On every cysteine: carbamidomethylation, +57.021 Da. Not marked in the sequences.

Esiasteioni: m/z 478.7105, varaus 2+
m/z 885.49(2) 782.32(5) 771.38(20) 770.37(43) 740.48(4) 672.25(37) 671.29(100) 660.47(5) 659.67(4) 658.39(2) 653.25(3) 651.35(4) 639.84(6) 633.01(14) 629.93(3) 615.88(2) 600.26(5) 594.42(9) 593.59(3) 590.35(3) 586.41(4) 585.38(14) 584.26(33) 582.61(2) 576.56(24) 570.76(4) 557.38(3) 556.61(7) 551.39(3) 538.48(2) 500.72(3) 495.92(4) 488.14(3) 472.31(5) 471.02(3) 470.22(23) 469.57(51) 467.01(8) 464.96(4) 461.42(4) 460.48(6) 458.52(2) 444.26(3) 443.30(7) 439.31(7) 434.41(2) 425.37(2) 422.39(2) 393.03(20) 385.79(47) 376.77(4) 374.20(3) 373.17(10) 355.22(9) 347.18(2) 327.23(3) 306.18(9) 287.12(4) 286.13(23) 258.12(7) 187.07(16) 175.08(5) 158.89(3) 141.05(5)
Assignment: ADVSDYMR
Assignment confidence: almost certain
Mods: none | Matched intensity: 65% | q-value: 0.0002 | Protein match: PUA domain-containing protein (CHLRE_16g649400v5, A0A2K3CSS2) | Location: 566-573
Assigned peaks: y1 +R at 175.08, y2 +M at 306.18, y4 +DY at 584.26, y5 +S at 671.29, y6 +V at 770.37, y6²⁺ at 385.79, b2 +AD at 187.07, b3 +V at 286.13, b4 +S at 373.17, b5 +D at 488.14, b6 +Y at 651.35, b7 +M at 782.32, y5-H2O at 653.25, b4-H2O at 355.22, a3 at 258.12, precursor-H2O²⁺ at 469.57, b4 13C at 374.20, y4 13C at 585.38, y5 13C at 672.25, y6 13C at 771.38

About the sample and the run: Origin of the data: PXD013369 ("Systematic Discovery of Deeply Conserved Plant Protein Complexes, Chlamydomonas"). Biological source: Chlamydomonas reinhardtii. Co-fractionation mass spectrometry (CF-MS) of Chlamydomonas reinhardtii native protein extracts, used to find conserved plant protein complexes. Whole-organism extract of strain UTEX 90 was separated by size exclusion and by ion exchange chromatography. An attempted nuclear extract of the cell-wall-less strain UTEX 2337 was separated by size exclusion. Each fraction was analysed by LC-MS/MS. The proteins had been digested by trypsin. Fragments were measured at unit resolution, so match them within 0.5 m/z.